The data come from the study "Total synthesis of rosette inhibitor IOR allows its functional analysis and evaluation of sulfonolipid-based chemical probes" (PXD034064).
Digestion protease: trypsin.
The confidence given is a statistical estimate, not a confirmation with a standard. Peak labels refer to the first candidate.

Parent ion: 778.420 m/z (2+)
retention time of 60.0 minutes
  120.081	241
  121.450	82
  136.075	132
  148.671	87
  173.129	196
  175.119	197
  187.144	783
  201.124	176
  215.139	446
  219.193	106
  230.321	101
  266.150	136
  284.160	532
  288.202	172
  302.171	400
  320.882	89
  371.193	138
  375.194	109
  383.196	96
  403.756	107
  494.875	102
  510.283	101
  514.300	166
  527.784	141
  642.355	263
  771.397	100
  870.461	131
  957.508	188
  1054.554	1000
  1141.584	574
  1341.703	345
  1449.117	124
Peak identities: 175.119 y(1)+ +R | 288.202 y(2)+ +L | 514.300 y(4)+ +PE | 642.355 y(5)+ +Q | 771.397 y(6)+ +E | 870.461 y(7)+ +V | 957.508 y(8)+ +S | 1054.554 y(9)+ +P | 527.784 y(9)++ | 1141.584 y(10)+ +S | 1341.703 y(12)+ +SI | 215.139 b(2)+ +TL | 302.171 b(3)+ +S | 284.160 b(3)-H2O+ | 187.144 a(2)+ | 173.129 LS-CO internal | 201.124 LS internal | 371.193 SPSV internal
Top hit: TLSISPSVEQPELR
Assignment confidence: almost certain
Modified residues: none | Chemical formula: C67H114N18O24 | Calculated mass: 1554.8253 Da | Cleavages seen: 11 of 13 | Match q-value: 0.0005 | Protein's organism: Salpingoeca rosetta | Neutral mass: 1554.825 Da